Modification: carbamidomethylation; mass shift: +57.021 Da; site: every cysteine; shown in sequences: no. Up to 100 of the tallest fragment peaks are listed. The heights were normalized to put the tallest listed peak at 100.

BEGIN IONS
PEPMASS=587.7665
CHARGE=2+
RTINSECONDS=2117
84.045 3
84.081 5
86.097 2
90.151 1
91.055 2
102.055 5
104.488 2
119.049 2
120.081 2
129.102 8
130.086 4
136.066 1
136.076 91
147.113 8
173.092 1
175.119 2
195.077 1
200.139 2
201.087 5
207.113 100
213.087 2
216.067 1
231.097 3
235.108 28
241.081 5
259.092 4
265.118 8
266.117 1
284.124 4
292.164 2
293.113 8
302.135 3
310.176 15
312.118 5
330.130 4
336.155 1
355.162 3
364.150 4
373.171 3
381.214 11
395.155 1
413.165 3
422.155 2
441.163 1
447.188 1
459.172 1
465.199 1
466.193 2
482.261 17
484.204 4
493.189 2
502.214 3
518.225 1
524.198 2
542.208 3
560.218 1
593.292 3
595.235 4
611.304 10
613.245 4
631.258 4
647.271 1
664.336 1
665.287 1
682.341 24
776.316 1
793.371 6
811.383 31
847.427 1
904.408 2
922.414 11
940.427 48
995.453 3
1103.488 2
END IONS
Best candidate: AYEEAETAYK (confidence 0.99)
Mods: none | Calculated monoisotopic mass: 1173.5190 Da | Precursor error: -0.5 ppm | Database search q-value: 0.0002 | Precursor neutral mass: 1173.518 Da | Residues whose order the peaks leave open: none
Explained peaks:
ion	m/z
y1	147.113
y2	310.176
y3	381.214
y4	482.261
y5	611.304
y6	682.341
y7	811.383
y8	940.427
y9	1103.488
b2	235.108
b3	364.150
b4	493.189
y1-H2O	129.102
y1-NH3	130.086
y2-H2O	292.164
y5-H2O	593.292
y6-H2O	664.336
y7-H2O	793.371
y8-H2O	922.414
b7-H2O	776.316
a2	207.113
a3	336.155
a4	465.199
internal-TA	173.092
internal-EA	201.087
internal-ET-H2O	213.087
internal-ET	231.097
internal-EE-H2O	241.081
internal-EE	259.092
internal-YE-CO	265.118
internal-AET-H2O	284.124
internal-YE	293.113
internal-AET	302.135
internal-EEA-H2O	312.118
internal-EEA	330.130
internal-AETA	373.171
internal-YEE	422.155
internal-EEAE	459.172
E-H2O immonium	84.045
K-NH3 immonium	84.081
E immonium	102.055
Y immonium	136.076

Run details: The material is from Segatella baroniae B14. Sample conditions: strain: B14; material: cells; medium: M2-B. The proteins underwent trypsin digestion. Spectra were acquired by HCD fragmentation; the instrument was Q Exactive HF.